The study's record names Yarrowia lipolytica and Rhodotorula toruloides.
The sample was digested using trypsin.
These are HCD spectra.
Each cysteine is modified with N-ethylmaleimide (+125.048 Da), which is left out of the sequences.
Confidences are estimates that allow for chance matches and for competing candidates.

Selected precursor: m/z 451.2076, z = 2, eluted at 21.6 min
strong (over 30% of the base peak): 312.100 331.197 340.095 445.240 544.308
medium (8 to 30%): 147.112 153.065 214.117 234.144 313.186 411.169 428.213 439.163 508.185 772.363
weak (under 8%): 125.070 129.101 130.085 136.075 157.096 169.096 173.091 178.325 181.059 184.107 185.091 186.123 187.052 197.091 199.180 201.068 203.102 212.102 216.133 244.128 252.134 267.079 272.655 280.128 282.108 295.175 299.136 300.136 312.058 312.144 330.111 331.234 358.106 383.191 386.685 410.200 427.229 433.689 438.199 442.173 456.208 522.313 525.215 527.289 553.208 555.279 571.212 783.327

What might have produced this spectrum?
ECVNPSK
Confidence in the match: 99%
Also possible: none in contention

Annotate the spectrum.
147.112: y1 +K | 234.144: y2 +S | 331.197: y3 +P | 445.240: y4 +N | 544.308: y5 +V | 272.655: y5 2+ | 772.363: y6 +C | 386.685: y6 2+ | 358.106: b2 +EC | 571.212: b4 +VN | 129.101: y1-H2O | 130.085: y1-NH3 | 216.133: y2-H2O | 313.186: y3-H2O | 427.229: y4-H2O | 428.213: y4-NH3 | 214.117: y4-H2O 2+ | 340.095: b2-H2O | 439.163: b3-H2O | 553.208: b4-H2O | 330.111: a2 | 157.096: int. PS-CO | 184.107: int. NP-CO | 185.091: int. PS | 212.102: int. NP | 299.136: int. NPS | 442.173: int. CVN

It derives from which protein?
Cellular nucleic acid-binding protein (Rt10032_c18g6034, A0A511KNS6, Rhodotorula toruloides), residues 247 to 253; number of other genes with the same peptide: 2.

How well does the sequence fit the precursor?
Calc. m/z 451.2078, error -0.5 ppm.

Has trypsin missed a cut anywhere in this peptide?
Zero.

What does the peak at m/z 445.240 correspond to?
That peak, m/z 445.240, is y4: the last 4 residues (NPSK), charge 1+.